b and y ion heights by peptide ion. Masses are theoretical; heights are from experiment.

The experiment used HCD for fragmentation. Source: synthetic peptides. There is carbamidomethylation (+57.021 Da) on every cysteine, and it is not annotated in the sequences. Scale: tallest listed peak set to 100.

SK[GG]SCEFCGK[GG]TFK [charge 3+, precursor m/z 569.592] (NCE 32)
147.113 <37> = y1
294.181 <17> = y2
319.187 <8> = y4²⁺
330.177 <16> = b2
395.229 <22> = y3
427.713 <13> = y6²⁺
577.240 <10> = b4
637.367 <18> = y4
689.300 <8> = y10²⁺
694.388 <100> = y5
706.282 <54> = b5
853.351 <16> = b6
854.419 <88> = y6
1001.487 <26> = y7
1130.530 <9> = y8

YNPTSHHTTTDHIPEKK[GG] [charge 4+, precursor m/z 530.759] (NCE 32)
261.156 <6> = y1
278.114 <21> = b2
308.177 <9> = y4²⁺
389.251 <11> = y2
433.248 <2> = y6²⁺
518.293 <3> = y3
548.941 <2> = y13³⁺
582.624 <5> = y14³⁺
591.809 <2> = y9²⁺
614.975 <36> = y15³⁺
615.346 <100> = y4
628.271 <2> = b11²⁺
642.333 <4> = y10²⁺
652.989 <3> = y16³⁺
696.800 <4> = b12²⁺
710.863 <6> = y11²⁺
728.430 <6> = y5
779.392 <2> = y12²⁺
822.908 <4> = y13²⁺
865.489 <2> = y6
873.432 <3> = y14²⁺
1255.534 <2> = b11

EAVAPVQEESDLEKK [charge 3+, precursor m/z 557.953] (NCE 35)
147.113 <14> = y1
201.087 <30> = b2
259.171 <3> = y4²⁺
275.208 <37> = y2
300.155 <9> = b3
360.200 <3> = y6²⁺
371.193 <5> = b4
404.250 <11> = y3
468.245 <3> = b5
517.334 <25> = y4
553.272 <15> = y9²⁺
602.806 <17> = y10²⁺
632.361 <9> = y5
651.333 <100> = y11²⁺
686.851 <41> = y12²⁺
719.393 <28> = y6
736.386 <1> = y13²⁺
848.436 <27> = y7
977.479 <52> = y8
1105.537 <50> = y9
1204.606 <22> = y10
1301.658 <6> = y11

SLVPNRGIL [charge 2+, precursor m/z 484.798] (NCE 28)
132.102 <2> = y1
201.123 <53> = b2
300.192 <8> = b3
335.206 <26> = y6²⁺
384.740 <8> = y7²⁺
572.352 <2> = y5
669.404 <100> = y6
768.473 <15> = y7
837.494 <2> = b8

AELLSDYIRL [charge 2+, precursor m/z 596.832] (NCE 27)
132.102 <4> = y1
201.087 <48> = b2
288.203 <7> = y2
314.171 <42> = b3
401.287 <4> = y3
427.255 <6> = b4
496.792 <5> = y8²⁺
564.350 <9> = y4
679.377 <15> = y5
766.409 <100> = y6
879.493 <48> = y7
992.578 <29> = y8

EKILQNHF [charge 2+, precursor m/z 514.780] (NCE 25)
166.086 <100> = y1
258.145 <13> = b2
303.145 <12> = y2
371.229 <31> = b3
417.188 <19> = y3
432.240 <36> = b7²⁺
450.259 <24> = y7²⁺
545.247 <30> = y4
658.331 <81> = y5
771.415 <86> = y6